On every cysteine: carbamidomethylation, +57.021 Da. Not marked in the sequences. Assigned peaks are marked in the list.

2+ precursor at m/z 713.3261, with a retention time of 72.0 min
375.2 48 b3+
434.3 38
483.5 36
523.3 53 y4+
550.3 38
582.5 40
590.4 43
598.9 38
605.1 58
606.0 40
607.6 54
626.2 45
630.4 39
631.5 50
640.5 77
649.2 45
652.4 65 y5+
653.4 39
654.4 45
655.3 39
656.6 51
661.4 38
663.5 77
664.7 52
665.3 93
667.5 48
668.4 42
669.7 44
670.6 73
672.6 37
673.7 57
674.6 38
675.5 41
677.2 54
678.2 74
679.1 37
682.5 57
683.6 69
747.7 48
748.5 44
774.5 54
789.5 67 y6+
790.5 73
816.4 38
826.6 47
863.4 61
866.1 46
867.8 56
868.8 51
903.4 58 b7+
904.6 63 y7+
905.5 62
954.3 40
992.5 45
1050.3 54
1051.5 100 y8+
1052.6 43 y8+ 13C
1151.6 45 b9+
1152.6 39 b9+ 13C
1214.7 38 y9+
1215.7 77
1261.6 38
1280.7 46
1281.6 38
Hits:
  PNYFDHEFTQK, probability 99%
Modified residues: none | Formula: C66H88N16O20 | Cleavages seen: 7 of 10 | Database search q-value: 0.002 | Organism: Mesomycoplasma hyopneumoniae | Measured neutral mass: 1424.638 Da | Termini: one end was not made by the enzyme | Residues whose order the peaks leave open: P1-N2, F8-T9, Q10-K11

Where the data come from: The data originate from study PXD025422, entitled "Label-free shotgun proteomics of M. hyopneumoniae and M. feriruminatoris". Species listed for the study: Mesomycoplasma hyopneumoniae 232 and Mycoplasma feriruminatoris. The sample: strain: 232; material: cells; medium: Hayflick medium without glucose with 0.5% sodium pyruvate; time: 48 h growth. enzyme=trypsin. These are CID spectra acquired on LTQ Orbitrap Velos. Fragments were measured at unit resolution, so match them within 0.5 m/z.